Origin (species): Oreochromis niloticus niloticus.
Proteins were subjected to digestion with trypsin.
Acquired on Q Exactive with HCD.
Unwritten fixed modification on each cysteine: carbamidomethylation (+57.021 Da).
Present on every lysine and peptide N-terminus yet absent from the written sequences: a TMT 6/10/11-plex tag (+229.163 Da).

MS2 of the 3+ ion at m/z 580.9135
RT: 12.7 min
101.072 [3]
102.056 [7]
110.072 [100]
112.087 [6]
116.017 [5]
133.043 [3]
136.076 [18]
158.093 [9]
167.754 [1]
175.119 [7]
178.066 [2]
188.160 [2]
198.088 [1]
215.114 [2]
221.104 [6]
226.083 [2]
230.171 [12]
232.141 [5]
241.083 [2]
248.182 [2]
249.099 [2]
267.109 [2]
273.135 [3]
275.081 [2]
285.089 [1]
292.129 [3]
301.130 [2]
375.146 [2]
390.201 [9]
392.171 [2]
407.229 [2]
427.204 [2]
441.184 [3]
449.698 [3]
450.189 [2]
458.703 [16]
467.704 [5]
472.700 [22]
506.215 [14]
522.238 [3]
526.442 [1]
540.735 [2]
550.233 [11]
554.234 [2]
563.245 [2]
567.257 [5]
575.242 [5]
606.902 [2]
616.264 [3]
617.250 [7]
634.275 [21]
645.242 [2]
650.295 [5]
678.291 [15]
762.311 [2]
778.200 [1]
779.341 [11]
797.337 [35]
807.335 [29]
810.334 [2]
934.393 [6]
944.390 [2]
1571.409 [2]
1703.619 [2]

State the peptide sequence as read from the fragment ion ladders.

For precursor m/z 580.9135 and charge 3+: neutral mass 1739.719 Da.

The y-ion series, read from the C-terminus, with a start of 19.018 (water plus a proton):
y1 175.119: +156.101 = R
y2 232.141: +57.022 = G
y3 392.171: +160.030 = C(+57.02)
y4 506.215: +114.044 = N
y5 634.275: +128.060 = Q
y6 797.337: +163.062 = Y
y7 934.393: +137.056 = H
How far from the last y ion to MH+? 806.33 = a stretch of undetermined residues

b series, read from the N-terminus, starting from a proton (1.007):
b1 390.201: +389.194 = C(+57.02) with the terminal +229.16
b2 550.233: +160.032 = C(+57.02)
b3 678.291: +128.058 = Q
b4 807.335: +129.044 = E
b5 944.390: +137.055 = H

Result: CCQEHYQNCGR, 1739.713 Da (calculated).

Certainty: almost certain
Annotation: 101.072 immonium Q, 102.056 immonium E, 110.072 immonium H, 112.087 immonium R-NH3, 133.043 immonium C(cam), 136.076 immonium Y, 158.093 y1-NH3, 175.119 y1, 215.114 y2-NH3, 230.171 whole tag, 232.141 y2, 249.099 EH-H2O internal, 267.109 EH internal, 273.135 HY-CO internal, 275.081 NC internal, 292.129 YQ internal, 301.130 HY internal, 375.146 y3-NH3, 390.201 b1, 392.171 y3, 467.704 y7²⁺, 472.700 b5²⁺, 506.215 y4, 522.238 a2, 550.233 b2, 554.234 b6²⁺, 575.242 p-NH3³⁺, 617.250 y5-NH3, 634.275 y5, 650.295 a3, 678.291 b3, 779.341 a4, 797.337 y6, 807.335 b4, 934.393 y7, 944.390 b5